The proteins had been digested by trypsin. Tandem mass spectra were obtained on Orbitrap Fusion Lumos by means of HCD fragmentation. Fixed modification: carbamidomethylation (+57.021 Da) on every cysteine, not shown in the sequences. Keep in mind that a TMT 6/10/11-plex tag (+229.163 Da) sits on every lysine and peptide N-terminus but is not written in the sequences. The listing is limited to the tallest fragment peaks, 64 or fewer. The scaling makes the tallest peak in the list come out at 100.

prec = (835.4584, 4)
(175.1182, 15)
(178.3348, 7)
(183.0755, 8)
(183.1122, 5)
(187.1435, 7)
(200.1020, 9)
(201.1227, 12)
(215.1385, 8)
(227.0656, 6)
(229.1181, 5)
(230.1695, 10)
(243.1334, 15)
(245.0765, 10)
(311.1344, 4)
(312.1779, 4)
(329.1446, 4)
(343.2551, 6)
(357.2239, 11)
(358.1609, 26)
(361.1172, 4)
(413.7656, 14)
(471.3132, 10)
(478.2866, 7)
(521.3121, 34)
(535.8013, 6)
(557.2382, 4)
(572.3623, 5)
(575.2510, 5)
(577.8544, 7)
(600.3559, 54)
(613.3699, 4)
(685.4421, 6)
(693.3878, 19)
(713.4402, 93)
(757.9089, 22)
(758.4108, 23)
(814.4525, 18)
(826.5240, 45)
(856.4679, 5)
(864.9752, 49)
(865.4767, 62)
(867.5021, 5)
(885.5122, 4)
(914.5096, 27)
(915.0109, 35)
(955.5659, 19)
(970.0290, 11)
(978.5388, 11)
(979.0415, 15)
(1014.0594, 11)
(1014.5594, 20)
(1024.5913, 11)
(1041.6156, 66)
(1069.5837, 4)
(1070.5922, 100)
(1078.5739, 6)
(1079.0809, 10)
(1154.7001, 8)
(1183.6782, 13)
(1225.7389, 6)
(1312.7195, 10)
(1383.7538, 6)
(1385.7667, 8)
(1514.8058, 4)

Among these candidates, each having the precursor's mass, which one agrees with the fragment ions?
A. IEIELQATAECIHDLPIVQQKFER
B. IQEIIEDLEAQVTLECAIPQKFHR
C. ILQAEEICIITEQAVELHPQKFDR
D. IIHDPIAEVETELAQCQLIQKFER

B fits best. Ion matches (b and y): 3 for A, 28 for B, 2 for C and 2 for D.

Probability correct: 99%
Fragment matches:
- y1, 175.1182
- int(VT-H2O), 183.1122
- int(TL-CO), 187.1435
- int(AQ), 200.1020
- int(VT), 201.1227
- int(TL), 215.1385
- int(ED-H2O), 227.0656
- int(DL), 229.1181
- cleaved tag, 230.1695
- int(EI), 243.1334
- int(ED), 245.0765
- int(EAQ-H2O), 311.1344
- y2, 312.1779
- int(EAQ), 329.1446
- b1, 343.2551
- int(IED), 358.1609
- int(ECA), 361.1172
- b2, 471.3132
- y6²⁺, 521.3121
- a3, 572.3623
- y7²⁺, 577.8544
- b3, 600.3559
- y8²⁺, 613.3699
- a4, 685.4421
- y9²⁺, 693.3878
- b4, 713.4402
- y10²⁺, 757.9089
- y10²⁺ isotope, 758.4108
- y11²⁺, 814.4525
- b5, 826.5240
- y12-NH3²⁺, 856.4679
- y12²⁺, 864.9752
- y12²⁺ isotope, 865.4767
- int(PQKFH), 867.5021
- y13²⁺, 914.5096
- y13²⁺ isotope, 915.0109
- b6, 955.5659
- y14-NH3²⁺, 970.0290
- y14²⁺, 978.5388
- y14²⁺ isotope, 979.0415
- y15²⁺, 1014.0594
- y15²⁺ isotope, 1014.5594
- y6-NH3, 1024.5913
- y6, 1041.6156
- b7, 1070.5922
- y16²⁺, 1078.5739
- y16²⁺ isotope, 1079.0809
- y7, 1154.7001
- b8, 1183.6782
- y8, 1225.7389
- b9, 1312.7195
- b10, 1383.7538
- y9, 1385.7667
- y10, 1514.8058